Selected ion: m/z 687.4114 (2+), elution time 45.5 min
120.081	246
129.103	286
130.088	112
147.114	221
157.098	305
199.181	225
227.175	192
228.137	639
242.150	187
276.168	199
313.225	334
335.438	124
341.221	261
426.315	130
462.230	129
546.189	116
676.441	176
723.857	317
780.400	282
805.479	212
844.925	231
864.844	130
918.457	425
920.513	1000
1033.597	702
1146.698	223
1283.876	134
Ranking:
#1 VGALLDEFGLIVK 99%
PTMs: none; Molecular formula: C65H108N14O18; Calculated mass: 1372.7966 Da; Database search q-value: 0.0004; Order taken from the database: V1-G2, F8-V12
Peak annotations:
120.081	246 imm F
129.103	286 a2
130.088	112 y1-NH3
147.114	221 y1
157.098	305 b2
199.181	225 internal-LL-CO
227.175	192 internal-LL
228.137	639 b3
242.150	187 internal-GAL
276.168	199 ?
313.225	334 a4
335.438	124 ?
341.221	261 b4
426.315	130 ?
462.230	129 ?
546.189	116 ?
676.441	176 y6
723.857	317 ?
780.400	282 ?
805.479	212 y7
844.925	231 ?
864.844	130 ?
918.457	425 ?
920.513	1000 y8
1033.597	702 y9
1146.698	223 y10
1283.876	134 ?

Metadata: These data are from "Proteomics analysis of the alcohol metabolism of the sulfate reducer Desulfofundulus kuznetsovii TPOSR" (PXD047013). The analysed material came from Desulfofundulus sp. TPOSR. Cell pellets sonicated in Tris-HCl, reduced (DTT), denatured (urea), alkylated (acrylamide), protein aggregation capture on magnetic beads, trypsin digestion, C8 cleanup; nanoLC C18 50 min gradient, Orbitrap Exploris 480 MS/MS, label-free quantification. The sample: strain: TPOSR (DSM 110707); genome: GCF_011393055.1; material: cells; treatment: lactate (20 mM) as electron donor; time: mid-exponential phase. Proteolytic enzyme: trypsin. Acquisition: HCD on Orbitrap Exploris 480.